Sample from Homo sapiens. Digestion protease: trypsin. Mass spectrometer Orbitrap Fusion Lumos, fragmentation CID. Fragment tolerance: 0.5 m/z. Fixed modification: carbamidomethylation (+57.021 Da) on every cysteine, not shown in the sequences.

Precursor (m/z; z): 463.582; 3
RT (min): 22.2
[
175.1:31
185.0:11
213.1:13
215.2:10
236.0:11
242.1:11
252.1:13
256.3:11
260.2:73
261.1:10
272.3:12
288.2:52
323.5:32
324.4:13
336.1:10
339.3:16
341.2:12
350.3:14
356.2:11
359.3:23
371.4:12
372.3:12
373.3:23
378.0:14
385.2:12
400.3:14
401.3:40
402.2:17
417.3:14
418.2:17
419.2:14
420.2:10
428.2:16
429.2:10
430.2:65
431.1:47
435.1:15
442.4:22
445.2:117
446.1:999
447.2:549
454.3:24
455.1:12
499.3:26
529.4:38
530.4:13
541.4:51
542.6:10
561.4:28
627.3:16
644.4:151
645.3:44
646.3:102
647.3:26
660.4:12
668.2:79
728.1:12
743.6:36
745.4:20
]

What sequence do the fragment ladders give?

The precursor, m/z 463.582 with charge state 3+, has neutral mass 1387.724 Da.

y ladder from the C-terminus, baseline water + proton = 19.018:
y1 175.1: +156.1 = R
y2 288.2: +113.1 = L/I
y3 401.3: +113.1 = L/I
y4 529.4: +128.1 = K/Q
y5 644.4: +115.0 = D
y6 743.6: +99.2 = V
Remainder from the last y ion to MH+: 645.1 = a stretch that the mass alone does not identify

b-ion series, N-terminus onward, starting at 1.007 (a proton):
b(n) 499.3: +498.3 = a stretch that the mass alone does not identify
b(n) 646.3: +147.0 = a mass that would fit F, or M(+15.99)

Reading, N- to C-terminus: <498.3><147.0>VD(K/Q)LLR (unresolved stretches are given as masses). Any L could be I.

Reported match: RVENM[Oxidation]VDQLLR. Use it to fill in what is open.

498.3 = RVEN (calculated 498.255)
147.0 = M[Oxidation] (calculated 147.035)
Calculated mass 1387.724 Da; observed 1387.724 Da.

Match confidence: secure, 99%
Ion assignments:
y1 +R 175.1
y2 +L 288.2
y3 +L 401.3
y4 +Q 529.4
y5 +D 644.4
y6 +V 743.6
y7++ +M[Oxidation] 446.1
b4 499.3
b5 +M[Oxidation] 646.3
b6++ +V 373.3
y4 isotope 530.4
y5 isotope 645.3
b5 isotope 647.3